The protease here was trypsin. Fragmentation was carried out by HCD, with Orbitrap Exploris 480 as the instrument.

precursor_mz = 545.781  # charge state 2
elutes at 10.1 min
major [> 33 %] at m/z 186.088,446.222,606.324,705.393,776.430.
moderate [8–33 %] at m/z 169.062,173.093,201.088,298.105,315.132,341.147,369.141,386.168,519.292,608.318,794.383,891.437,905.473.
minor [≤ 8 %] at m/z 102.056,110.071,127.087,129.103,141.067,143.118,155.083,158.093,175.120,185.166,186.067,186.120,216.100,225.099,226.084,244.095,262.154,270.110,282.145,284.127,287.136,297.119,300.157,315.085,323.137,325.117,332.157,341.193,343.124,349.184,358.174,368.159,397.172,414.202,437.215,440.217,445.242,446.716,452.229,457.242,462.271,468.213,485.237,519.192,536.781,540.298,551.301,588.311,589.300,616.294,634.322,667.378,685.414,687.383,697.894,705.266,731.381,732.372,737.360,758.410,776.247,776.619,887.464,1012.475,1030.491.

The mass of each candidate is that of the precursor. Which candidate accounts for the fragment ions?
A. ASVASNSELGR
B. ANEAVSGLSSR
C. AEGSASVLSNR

Best fit: B

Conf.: 0.99
Interpreted peaks:
* 606.324 = y6
* 705.393 = y7
* 776.430 = y8
* 186.088 = b2
* 905.473 = y9
* 315.132 = b3
* 519.292 = y5
* 369.141 = b4-NH3
* 169.062 = b2-NH3
* 386.168 = b4
* 298.105 = b3-NH3
* 349.184 = y3
* 244.095 = internal NE
* 462.271 = y4
* 158.093 = a2
* 175.120 = y1
* 297.119 = b3-H2O
* 887.464 = y9-H2O
* 102.056 = imm. E
* 588.311 = y6-H2O
* 687.383 = y7-H2O
* 485.237 = b5
* 414.202 = internal NEAV
* 226.084 = internal NE-H2O
* 457.242 = a5
* 287.136 = a3
* 332.157 = y3-NH3
* 468.213 = b5-NH3
* 216.100 = internal NE-CO
* 262.154 = y2
* 589.300 = y6-NH3
* 300.157 = internal EAV
* 368.159 = b4-H2O
* 282.145 = internal EAV-H2O
* 358.174 = a4
* 536.781 = precursor-H2O^2+
* 445.242 = y4-NH3
Likely interfering peptide: AEPGEGVNYR (2+, m/z 546.26): b2 201.088, y3 452.229, y5 608.318, y6 737.360, y7 794.383, y8 891.437